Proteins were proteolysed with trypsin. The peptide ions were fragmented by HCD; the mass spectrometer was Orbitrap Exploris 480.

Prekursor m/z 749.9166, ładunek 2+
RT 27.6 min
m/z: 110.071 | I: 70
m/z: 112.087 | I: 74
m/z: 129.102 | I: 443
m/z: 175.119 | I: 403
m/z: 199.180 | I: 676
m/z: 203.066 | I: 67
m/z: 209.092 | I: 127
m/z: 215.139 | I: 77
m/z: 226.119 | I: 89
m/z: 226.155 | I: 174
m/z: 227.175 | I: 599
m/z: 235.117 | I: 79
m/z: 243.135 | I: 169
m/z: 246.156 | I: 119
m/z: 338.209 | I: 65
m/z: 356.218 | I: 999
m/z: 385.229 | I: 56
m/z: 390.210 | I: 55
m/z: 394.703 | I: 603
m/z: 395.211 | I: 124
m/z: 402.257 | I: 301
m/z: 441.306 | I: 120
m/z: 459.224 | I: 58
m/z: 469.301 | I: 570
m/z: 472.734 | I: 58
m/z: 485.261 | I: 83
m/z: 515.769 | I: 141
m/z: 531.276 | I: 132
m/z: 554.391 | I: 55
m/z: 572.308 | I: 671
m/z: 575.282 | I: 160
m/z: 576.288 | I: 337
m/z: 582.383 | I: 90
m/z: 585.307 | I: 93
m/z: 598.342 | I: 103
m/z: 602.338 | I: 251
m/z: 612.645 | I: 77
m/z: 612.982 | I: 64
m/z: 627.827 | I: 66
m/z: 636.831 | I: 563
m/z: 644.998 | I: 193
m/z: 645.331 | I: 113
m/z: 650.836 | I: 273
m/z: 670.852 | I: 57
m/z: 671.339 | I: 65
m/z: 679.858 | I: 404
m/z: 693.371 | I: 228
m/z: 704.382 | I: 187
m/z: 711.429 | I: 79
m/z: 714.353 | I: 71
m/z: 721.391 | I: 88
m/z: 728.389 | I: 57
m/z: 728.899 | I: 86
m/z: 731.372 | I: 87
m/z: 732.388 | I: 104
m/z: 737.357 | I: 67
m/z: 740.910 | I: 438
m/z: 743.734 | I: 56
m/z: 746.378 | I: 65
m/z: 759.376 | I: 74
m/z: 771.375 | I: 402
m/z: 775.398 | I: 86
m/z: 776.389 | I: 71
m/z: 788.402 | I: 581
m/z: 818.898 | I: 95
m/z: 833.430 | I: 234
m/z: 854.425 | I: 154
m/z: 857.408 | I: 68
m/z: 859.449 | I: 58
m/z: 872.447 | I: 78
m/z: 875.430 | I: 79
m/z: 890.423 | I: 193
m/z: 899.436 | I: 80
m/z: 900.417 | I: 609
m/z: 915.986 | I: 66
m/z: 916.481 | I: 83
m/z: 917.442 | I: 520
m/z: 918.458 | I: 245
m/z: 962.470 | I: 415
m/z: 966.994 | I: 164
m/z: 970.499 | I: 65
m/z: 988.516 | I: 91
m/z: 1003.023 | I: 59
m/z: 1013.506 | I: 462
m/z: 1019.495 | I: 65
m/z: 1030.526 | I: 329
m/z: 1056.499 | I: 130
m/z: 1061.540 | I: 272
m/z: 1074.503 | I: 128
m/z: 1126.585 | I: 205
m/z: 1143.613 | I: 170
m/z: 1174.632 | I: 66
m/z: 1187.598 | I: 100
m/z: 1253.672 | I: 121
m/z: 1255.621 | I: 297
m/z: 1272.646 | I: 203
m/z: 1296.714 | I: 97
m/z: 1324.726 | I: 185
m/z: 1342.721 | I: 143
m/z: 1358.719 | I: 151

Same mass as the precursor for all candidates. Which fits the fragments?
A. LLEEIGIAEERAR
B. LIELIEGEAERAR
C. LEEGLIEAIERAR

Option B: LIELIEGEAERAR. The b and y ions that match come to 15 for A, 22 for B and 7 for C.

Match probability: 99%
Peak identities: b3 = 356.22, a2 = 199.18, y10++ = 572.31, y8-NH3 = 900.42, y7++ = 394.70, b2 = 227.18, y7 = 788.40, b4 = 469.30, y11++ = 636.83, y8 = 917.44, y9-NH3 = 1013.51, p-H2O++ = 740.91, y1 = 175.12, y7-NH3 = 771.38, y9 = 1030.53, y3 = 402.26, y11-NH3 = 1255.62, y5 = 602.34, y12++ = 693.37, y10-NH3 = 1126.59, y11 = 1272.65, y10 = 1143.61, IE internal = 243.14, y9++ = 515.77, b11 = 1253.67, a4 = 441.31, y2 = 246.16, y5-NH3 = 585.31, b5 = 582.38, y6 = 731.37, ELIE internal = 485.26, y8-H2O = 899.44, b6 = 711.43, IE-CO internal = 215.14, Imm-R-NH3 = 112.09, y6-NH3 = 714.35, y11-H2O++ = 627.83, b3-H2O = 338.21, y8++ = 459.22, y3-NH3 = 385.23, a5 = 554.39
Likely interfering peptide: SDLPKAYDPSLVEEKWQSR (3+, m/z 750.05): b2 = 203.07, y3 = 390.21, y4 = 576.29, y5 = 704.38, b7 = 775.40, y6 = 833.43, b8 = 890.42, y7 = 962.47, y8 = 1061.54, b10 = 1074.50, b11 = 1187.60